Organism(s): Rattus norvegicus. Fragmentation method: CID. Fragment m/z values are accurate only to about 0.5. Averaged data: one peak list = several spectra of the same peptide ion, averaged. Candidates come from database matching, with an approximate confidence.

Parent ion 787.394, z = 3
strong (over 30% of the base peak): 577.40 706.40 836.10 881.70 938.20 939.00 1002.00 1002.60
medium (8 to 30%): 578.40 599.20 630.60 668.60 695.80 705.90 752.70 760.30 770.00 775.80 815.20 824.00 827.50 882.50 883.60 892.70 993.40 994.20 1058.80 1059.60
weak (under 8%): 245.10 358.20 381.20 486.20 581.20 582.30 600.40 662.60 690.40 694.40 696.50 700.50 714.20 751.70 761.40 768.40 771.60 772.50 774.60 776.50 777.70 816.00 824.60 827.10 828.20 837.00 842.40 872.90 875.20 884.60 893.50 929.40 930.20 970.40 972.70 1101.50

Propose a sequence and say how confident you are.
1) DEIQLDQQMNQQQALPVHPK [99%]

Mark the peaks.
- 245.10: b2+
- 358.20: b3+
- 486.20: b4+
- 577.40: y5+
- 578.40: y5+ isotope
- 581.20: b5-H2O+
- 599.20: b5+ or b10-H2O++
- 630.60: y11++
- 668.60: y17+++
- 690.40: y6+
- 695.80: y12++
- 706.40: y18+++
- 714.20: b6+
- 760.30: y13++
- 824.00: y14++
- 836.10: b14++
- 842.40: b7+
- 881.70: y15++
- 892.70: b15++
- 938.20: y16++
- 970.40: b8+
- 1002.00: y17++
- 1058.80: y18++
- 1101.50: b9+

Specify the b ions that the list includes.
b2, b3, b4, b6, b7, b8, b9, b14 and b15.